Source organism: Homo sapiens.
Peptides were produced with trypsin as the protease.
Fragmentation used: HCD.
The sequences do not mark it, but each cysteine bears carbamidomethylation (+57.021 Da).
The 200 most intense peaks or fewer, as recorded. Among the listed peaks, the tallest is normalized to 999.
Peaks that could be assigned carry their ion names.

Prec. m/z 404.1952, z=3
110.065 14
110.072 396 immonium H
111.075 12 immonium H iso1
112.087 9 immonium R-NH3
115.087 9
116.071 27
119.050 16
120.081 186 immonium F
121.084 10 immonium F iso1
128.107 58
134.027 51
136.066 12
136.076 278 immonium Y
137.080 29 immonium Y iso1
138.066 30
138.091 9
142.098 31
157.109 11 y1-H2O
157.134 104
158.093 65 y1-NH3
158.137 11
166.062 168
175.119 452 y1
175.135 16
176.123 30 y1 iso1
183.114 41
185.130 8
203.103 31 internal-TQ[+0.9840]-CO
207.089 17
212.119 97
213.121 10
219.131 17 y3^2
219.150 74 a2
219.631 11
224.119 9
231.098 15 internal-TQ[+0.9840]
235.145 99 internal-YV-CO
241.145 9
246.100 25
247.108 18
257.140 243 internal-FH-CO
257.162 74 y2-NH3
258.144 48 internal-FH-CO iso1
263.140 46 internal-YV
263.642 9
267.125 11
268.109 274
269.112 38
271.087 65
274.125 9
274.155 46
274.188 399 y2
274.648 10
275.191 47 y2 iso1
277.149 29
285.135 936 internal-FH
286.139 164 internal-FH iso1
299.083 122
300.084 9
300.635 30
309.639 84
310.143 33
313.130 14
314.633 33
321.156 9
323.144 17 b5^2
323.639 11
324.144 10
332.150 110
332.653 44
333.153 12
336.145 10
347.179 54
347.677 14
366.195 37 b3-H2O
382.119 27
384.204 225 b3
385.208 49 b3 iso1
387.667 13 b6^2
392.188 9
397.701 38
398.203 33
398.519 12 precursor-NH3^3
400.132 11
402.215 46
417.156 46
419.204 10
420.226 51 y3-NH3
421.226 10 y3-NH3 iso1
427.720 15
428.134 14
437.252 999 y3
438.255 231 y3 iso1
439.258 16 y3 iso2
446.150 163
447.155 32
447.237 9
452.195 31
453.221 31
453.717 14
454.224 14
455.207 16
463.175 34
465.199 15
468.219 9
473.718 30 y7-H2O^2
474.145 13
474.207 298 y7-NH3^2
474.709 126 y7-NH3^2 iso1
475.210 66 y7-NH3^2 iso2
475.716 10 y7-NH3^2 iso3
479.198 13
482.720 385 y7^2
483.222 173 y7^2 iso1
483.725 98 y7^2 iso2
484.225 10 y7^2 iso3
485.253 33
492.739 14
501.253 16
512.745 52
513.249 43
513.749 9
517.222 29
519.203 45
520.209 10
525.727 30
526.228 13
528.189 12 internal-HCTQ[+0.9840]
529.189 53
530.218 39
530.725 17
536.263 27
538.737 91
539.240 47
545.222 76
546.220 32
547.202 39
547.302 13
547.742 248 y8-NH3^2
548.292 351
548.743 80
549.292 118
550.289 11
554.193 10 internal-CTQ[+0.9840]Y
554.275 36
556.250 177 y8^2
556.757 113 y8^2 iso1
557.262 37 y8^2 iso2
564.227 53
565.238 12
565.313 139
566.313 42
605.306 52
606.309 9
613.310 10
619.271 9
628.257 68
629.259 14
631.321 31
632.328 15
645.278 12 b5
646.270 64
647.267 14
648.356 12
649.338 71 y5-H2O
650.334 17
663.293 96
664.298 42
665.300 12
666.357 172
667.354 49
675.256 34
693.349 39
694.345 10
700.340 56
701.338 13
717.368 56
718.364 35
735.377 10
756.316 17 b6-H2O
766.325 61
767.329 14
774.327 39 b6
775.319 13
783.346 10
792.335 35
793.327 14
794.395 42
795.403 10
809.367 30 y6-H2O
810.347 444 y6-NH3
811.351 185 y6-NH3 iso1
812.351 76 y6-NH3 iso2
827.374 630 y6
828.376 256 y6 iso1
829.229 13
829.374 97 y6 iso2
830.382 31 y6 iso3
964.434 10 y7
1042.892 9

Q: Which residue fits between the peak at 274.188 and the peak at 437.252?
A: The residue mass of tyrosine (Y) is 163.063, which matches the gap of 163.064.

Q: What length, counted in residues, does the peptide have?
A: 9 residues long.

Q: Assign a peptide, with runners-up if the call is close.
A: VFHCTQ[+0.9840]YVR - high

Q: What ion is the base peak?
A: That's y3 at m/z 437.252, in other words the last 3 residues (YVR), charge 1+.